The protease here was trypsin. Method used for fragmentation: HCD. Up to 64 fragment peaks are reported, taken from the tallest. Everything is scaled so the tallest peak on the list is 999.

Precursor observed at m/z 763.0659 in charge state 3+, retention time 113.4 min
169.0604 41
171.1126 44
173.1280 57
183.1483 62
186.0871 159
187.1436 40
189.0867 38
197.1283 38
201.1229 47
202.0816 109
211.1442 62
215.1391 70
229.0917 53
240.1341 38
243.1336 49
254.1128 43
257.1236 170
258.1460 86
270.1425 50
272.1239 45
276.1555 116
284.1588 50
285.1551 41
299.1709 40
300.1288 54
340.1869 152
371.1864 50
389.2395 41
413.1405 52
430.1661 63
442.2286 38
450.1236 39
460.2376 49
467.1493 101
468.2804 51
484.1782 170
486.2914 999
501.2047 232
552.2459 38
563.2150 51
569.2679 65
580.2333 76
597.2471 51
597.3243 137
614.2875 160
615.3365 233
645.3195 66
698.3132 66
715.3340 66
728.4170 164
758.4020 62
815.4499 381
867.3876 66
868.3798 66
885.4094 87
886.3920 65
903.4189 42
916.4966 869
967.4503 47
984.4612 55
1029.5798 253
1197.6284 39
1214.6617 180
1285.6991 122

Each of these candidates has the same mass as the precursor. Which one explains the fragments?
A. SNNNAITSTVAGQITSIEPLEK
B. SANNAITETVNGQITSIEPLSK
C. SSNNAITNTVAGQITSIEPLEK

A, peptide SNNNAITSTVAGQITSIEPLEK.

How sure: near certain
Peaks accounted for:
276.16  y2
389.24  y3
486.29  y4
615.34  y5
728.42  y6
815.45  y7
916.50  y8
1029.58  y9
1214.66  y11
1285.70  y12
202.08  b2
430.17  b4
501.20  b5
614.29  b6
715.33  b7
903.42  b9
258.15  y2-18
468.28  y4-18
597.32  y5-18
1197.63  y11-17
413.14  b4-17
484.18  b5-17
698.31  b7-17
885.41  b9-18
886.39  b9-17
171.11  VA internal
173.13  TV-28 internal
183.15  PL-28 internal
186.09  NA internal
187.14  IT-28 internal
189.09  TS internal
197.13  IT-18 internal
201.12  TV internal
211.14  PL internal
215.14  IT internal
229.09  NN internal
243.13  IE internal
257.12  AGQ internal
299.17  NAI internal
300.13  NNA internal
340.19  IEP internal